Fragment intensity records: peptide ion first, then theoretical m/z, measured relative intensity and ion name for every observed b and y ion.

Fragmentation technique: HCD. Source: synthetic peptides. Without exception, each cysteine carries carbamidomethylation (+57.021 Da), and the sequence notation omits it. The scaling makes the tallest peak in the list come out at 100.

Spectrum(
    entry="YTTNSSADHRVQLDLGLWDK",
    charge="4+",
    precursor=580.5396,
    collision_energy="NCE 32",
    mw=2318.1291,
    peaks=[(740.407, 100, "y12++"), (920.471, 85, "y16++"), (685.680, 84, "y18+++"), (719.363, 65, "y19+++"), (876.955, 54, "y15++"), (147.113, 50, "y1"), (448.219, 46, "y3"), (977.492, 45, "y17++"), (833.439, 43, "y14++"), (731.409, 42, "y6"), (262.140, 42, "y2"), (265.118, 40, "b2"), (651.997, 40, "y17+++"), (618.325, 35, "y5"), (797.920, 32, "y13++"), (613.983, 25, "y16+++"), (686.673, 23, "b18+++"), (846.436, 19, "y7"), (671.878, 16, "y11++"), (561.303, 13, "y4"), (584.972, 13, "y15+++"), (879.924, 12, "b16++"), (794.871, 12, "b14++"), (959.520, 9, "y8"), (555.962, 7, "y14+++"), (493.940, 5, "y12+++")]
)

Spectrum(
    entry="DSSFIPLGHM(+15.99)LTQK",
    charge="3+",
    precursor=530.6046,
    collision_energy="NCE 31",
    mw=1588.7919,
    peaks=[(520.781, 100, "y9++"), (1040.556, 16, "y9"), (830.419, 15, "y7"), (577.324, 14, "y10++"), (203.066, 11, "b2"), (147.113, 8, "y1"), (694.374, 6, "y12++"), (472.255, 6, "y8++"), (415.713, 5, "y7++"), (943.503, 4, "y8"), (636.339, 4, "y5"), (773.397, 3, "y6"), (650.858, 2, "y11++"), (376.219, 2, "y3"), (437.167, 2, "b4"), (290.098, 2, "b3"), (275.171, 2, "y2"), (387.202, 1, "y6++")]
)

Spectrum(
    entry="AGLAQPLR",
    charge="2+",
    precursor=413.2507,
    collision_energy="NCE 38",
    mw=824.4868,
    peaks=[(584.352, 100, "y5"), (385.256, 91, "y3"), (175.119, 52, "y1"), (513.314, 35, "y4"), (242.150, 34, "b3"), (754.457, 14, "y7"), (697.436, 10, "y6"), (129.066, 10, "b2"), (313.187, 6, "b4"), (288.203, 5, "y2")]
)

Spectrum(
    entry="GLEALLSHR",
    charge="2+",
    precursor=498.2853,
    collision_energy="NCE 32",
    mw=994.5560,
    peaks=[(696.415, 100, "y6"), (171.113, 95, "b2"), (512.294, 90, "y4"), (399.210, 81, "y3"), (175.119, 78, "y1"), (825.458, 75, "y7"), (625.378, 64, "y5"), (300.155, 51, "b3"), (371.193, 44, "b4"), (413.233, 29, "y7++")]
)

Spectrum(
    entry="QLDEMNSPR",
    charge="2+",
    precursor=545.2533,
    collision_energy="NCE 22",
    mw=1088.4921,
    peaks=[(848.357, 100, "y7"), (473.247, 84, "y4"), (604.287, 84, "y5"), (359.204, 55, "y3"), (272.172, 53, "y2"), (242.150, 35, "b2"), (733.330, 26, "y6"), (424.682, 19, "y7++"), (175.119, 16, "y1"), (961.441, 12, "y8")]
)

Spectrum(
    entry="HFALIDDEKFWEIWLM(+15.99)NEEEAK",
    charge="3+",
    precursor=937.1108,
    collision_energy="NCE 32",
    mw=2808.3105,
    peaks=[(285.135, 100, "b2"), (469.256, 45, "b4"), (1165.519, 40, "y9"), (941.436, 39, "b8"), (979.440, 31, "y8"), (356.172, 30, "b3"), (582.340, 29, "b5"), (866.356, 29, "y7"), (719.321, 26, "y6"), (1278.604, 26, "y10"), (218.150, 23, "y2"), (812.394, 20, "b7"), (1263.099, 16, "y20++"), (608.803, 14, "b10++"), (147.113, 13, "y1"), (476.235, 12, "y4")]
)

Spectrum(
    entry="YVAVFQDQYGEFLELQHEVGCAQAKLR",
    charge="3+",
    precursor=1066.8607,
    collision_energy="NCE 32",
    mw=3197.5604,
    peaks=[(334.176, 100, "b3"), (263.139, 74, "b2"), (903.483, 18, "y8"), (1268.653, 15, "y11"), (433.245, 14, "b4"), (1383.669, 13, "y23++"), (1043.031, 12, "y18++"), (1002.551, 12, "y9"), (1246.105, 11, "y21++"), (1131.594, 11, "y10"), (175.119, 10, "y1"), (1124.563, 10, "y19++"), (1396.711, 8, "y12"), (1509.795, 6, "y13"), (1188.592, 6, "y20++"), (949.999, 6, "y16++"), (487.335, 5, "y4"), (288.203, 5, "y2"), (634.830, 5, "y11++"), (686.431, 4, "y6"), (416.298, 4, "y3"), (1638.838, 4, "y14"), (1310.135, 4, "y22++"), (755.401, 4, "y13++"), (819.923, 3, "y14++"), (876.465, 3, "y15++"), (1433.203, 3, "y24++"), (846.461, 3, "y7"), (615.394, 3, "y5"), (1468.722, 3, "y25++"), (1751.922, 3, "y15"), (580.313, 3, "b5"), (1014.520, 2, "y17++"), (698.859, 2, "y12++"), (823.398, 1, "b7"), (951.457, 1, "b8"), (1114.520, 1, "b9"), (708.372, 1, "b6"), (1898.990, 1, "y16"), (501.779, 1, "y9++")]
)

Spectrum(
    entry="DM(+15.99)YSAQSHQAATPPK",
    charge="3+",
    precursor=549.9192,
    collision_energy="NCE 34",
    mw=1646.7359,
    peaks=[(341.218, 100, "y3"), (263.070, 61, "b2"), (244.166, 35, "y2"), (693.344, 23, "y13++"), (611.812, 22, "y12++"), (568.296, 13, "y11++"), (584.340, 7, "y6"), (468.749, 6, "y9++"), (442.266, 6, "y4"), (147.113, 6, "y1"), (712.399, 5, "y7"), (425.233, 5, "y8++"), (426.133, 4, "b3"), (936.490, 4, "y9"), (532.778, 4, "y10++"), (849.458, 3, "y8"), (513.303, 2, "y5"), (1064.548, 1, "y10"), (356.703, 1, "y7++"), (1135.585, 1, "y11"), (532.709, 1, "b9++"), (654.270, 1, "b12++")]
)

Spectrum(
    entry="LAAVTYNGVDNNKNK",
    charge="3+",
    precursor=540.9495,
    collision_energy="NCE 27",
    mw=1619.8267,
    peaks=[(718.860, 100, "y13++"), (633.807, 71, "y11++"), (185.128, 55, "b2"), (754.379, 45, "y14++"), (683.341, 33, "y12++"), (256.166, 22, "b3"), (583.283, 16, "y10++"), (888.453, 14, "y8"), (732.363, 9, "y6"), (1002.496, 9, "y9"), (147.113, 8, "y1"), (501.752, 8, "y9++"), (617.337, 7, "y5"), (261.156, 7, "y2"), (444.730, 5, "y8++"), (1165.560, 5, "y10"), (355.234, 4, "b4"), (831.432, 4, "y7"), (1266.607, 3, "y11")]
)

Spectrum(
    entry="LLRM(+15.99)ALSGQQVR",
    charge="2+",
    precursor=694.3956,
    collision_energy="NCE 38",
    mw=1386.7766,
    peaks=[(175.119, 100, "y1"), (674.358, 41, "y6"), (858.479, 40, "y8"), (858.487, 40, "b8"), (383.277, 27, "b3"), (787.442, 24, "y7"), (227.175, 24, "b2"), (587.326, 22, "y5"), (274.187, 12, "y2")]
)

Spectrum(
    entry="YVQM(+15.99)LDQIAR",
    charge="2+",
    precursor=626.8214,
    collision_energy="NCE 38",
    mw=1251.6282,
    peaks=[(715.410, 100, "y6"), (487.299, 91, "y4"), (602.326, 77, "y5"), (175.119, 57, "y1"), (246.156, 34, "y2"), (862.445, 25, "y7"), (990.504, 22, "y8"), (263.139, 20, "b2"), (359.240, 20, "y3"), (391.198, 16, "b3")]
)

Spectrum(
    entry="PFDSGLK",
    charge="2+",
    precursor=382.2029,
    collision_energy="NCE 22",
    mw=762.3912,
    peaks=[(666.346, 100, "y6"), (519.277, 53, "y5"), (404.250, 20, "y4"), (360.155, 16, "b3"), (147.113, 15, "y1"), (245.128, 10, "b2"), (504.209, 7, "b5"), (617.293, 4, "b6"), (260.197, 2, "y2"), (317.218, 2, "y3"), (447.187, 1, "b4"), (333.676, 1, "y6++")]
)